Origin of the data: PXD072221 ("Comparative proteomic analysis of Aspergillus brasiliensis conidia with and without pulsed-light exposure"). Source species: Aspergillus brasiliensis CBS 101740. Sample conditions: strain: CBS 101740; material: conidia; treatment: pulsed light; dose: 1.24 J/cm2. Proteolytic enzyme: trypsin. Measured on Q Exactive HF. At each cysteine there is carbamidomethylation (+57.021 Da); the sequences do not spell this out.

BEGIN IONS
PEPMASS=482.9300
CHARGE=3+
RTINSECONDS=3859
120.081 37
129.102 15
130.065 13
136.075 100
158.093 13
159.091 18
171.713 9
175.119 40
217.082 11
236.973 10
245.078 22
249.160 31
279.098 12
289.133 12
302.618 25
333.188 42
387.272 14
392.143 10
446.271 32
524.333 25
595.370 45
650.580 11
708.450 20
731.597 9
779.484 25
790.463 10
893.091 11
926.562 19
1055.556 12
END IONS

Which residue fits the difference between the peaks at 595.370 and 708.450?
The residue mass of leucine or isoleucine (L/I) is 113.084, which matches the gap of 113.080.

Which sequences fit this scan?
LYDEFALAHVLR (very high, 99%)

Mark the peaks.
[(175.119, "y1"), (387.272, "y3"), (524.333, "y4"), (595.370, "y5"), (708.450, "y6"), (779.484, "y7"), (926.562, "y8"), (158.093, "y1-NH3"), (249.160, "a2"), (217.082, "internal DE-CO"), (245.078, "internal DE"), (279.098, "internal YD"), (120.081, "immonium F"), (136.075, "immonium Y")]

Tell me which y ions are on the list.
y1, y3, y4, y5, y6, y7 and y8.